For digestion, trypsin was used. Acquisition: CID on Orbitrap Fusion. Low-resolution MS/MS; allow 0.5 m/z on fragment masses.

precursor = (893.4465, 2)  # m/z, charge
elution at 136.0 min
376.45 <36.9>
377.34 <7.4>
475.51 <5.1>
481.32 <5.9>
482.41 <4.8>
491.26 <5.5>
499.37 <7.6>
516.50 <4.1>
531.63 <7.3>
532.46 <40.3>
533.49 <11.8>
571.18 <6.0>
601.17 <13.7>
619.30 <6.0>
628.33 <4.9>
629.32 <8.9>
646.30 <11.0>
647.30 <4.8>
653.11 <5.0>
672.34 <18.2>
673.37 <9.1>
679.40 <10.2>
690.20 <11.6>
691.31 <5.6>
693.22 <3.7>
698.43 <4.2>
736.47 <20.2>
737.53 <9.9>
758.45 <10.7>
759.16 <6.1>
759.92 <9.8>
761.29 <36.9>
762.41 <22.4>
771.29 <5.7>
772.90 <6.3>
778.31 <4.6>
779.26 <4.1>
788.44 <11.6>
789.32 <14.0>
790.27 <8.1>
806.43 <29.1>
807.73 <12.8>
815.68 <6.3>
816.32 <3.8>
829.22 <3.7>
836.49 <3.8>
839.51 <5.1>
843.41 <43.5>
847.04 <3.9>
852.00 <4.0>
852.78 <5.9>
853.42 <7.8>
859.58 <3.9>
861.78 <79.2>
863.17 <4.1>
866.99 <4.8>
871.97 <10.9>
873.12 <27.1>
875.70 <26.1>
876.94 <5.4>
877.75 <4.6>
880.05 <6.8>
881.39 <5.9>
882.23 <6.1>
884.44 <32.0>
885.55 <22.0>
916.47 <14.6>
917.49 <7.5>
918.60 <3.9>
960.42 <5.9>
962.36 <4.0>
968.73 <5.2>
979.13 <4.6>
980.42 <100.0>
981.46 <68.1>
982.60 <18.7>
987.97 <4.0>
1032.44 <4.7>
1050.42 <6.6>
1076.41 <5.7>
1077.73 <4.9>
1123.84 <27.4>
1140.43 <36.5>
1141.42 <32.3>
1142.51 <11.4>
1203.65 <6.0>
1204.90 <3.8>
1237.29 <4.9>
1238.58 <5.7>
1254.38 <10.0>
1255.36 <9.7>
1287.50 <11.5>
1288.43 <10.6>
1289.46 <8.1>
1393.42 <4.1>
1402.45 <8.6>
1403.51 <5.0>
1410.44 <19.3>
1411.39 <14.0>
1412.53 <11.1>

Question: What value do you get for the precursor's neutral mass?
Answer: From (m/z − 1.00728) × 2 we get 1784.878 Da.

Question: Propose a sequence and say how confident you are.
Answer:
1. VGINDFC(cam)PM(ox)GFGVK(tmt) (confidence 0.98)

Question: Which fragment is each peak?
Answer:
376.45,y1
377.34,y1 13C
475.51,y2
481.32,b5-H2O
499.37,b5
532.46,y3
533.49,y3 13C
628.33,b6-H2O
629.32,b6-NH3
646.30,b6
647.30,b6 13C
679.40,y4
736.47,y5
737.53,y5 13C
788.44,b7-H2O
789.32,b7-NH3
790.27,b7-NH3 13C
806.43,b7
884.44,precursor-H2O 2+
980.42,y7
981.46,y7 13C
1032.44,b9-H2O
1050.42,b9
1140.43,y8
1141.42,y8 13C
1254.38,b11
1255.36,b11 13C
1287.50,y9
1288.43,y9 13C
1402.45,y10
1403.51,y10 13C
1410.44,b13
1411.39,b13 13C